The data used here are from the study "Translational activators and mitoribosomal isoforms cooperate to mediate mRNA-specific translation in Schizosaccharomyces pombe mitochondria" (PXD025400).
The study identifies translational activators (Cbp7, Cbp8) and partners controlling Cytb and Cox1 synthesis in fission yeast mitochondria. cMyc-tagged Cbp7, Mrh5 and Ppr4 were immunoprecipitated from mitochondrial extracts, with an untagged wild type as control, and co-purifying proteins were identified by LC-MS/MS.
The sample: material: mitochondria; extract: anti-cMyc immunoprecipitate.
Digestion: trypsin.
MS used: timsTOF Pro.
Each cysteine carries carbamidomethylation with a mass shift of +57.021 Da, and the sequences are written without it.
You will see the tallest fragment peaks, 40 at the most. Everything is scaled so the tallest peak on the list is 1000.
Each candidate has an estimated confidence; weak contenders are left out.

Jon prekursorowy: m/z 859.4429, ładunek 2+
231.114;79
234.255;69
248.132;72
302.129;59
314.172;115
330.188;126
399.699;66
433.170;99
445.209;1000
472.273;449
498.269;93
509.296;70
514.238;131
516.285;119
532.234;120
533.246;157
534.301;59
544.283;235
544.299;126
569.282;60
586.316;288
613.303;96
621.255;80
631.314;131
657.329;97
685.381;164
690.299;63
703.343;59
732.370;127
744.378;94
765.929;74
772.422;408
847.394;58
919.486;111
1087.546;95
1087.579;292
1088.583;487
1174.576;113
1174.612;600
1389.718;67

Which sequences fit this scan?
MVVDVSPAFSVNPIDK
Estimated confidence: 99%

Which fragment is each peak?
472.273: y4+, 586.316: y5+, 685.381: y6+, 772.422: y7+, 919.486: y8+, 1087.579: y10+, 544.299: y10++, 1174.612: y11+, 744.378: y14++, 231.114: b2+, 330.188: b3+, 445.209: b4+, 544.283: b5+, 631.314: b6+, 569.282: y5-NH3+, 613.303: b6-H2O+, 516.285: a5+, 314.172: int(VVD)